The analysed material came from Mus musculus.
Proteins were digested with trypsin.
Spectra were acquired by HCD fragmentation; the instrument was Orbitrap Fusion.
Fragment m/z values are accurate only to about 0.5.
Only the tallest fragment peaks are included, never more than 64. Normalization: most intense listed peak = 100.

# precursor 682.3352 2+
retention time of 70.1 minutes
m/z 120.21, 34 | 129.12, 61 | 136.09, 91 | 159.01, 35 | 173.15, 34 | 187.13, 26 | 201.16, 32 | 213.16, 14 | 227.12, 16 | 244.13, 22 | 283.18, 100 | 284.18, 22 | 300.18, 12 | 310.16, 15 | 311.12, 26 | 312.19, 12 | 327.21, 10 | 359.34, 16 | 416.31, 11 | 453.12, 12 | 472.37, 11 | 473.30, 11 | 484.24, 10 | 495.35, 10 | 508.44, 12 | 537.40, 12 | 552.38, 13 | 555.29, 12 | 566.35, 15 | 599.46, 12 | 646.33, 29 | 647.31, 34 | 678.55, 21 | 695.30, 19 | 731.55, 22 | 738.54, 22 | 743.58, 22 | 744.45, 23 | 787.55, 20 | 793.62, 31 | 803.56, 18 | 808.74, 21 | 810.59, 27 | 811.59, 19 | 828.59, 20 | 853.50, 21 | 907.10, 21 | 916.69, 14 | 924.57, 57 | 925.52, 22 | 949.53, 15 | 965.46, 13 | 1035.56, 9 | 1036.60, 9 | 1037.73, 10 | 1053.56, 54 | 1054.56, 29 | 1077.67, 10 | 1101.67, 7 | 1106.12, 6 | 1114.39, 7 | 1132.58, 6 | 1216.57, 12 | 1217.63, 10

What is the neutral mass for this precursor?
Result 1362.656 Da; calc: (m/z − 1.00728) × 2.

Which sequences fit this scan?
FYEADCYIVLK, probability 0.99

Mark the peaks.
a2 283.18, Imm-Y 136.09, y1-H2O 129.12, y8 924.57, y9 1053.56, y9 M+1 1054.56, b2 311.12, y8 M+1 925.52, y6 738.54, y7 853.50, y3 359.34, y10 1216.57, y4 472.37, y9-NH3 1036.60, y9-H2O 1035.56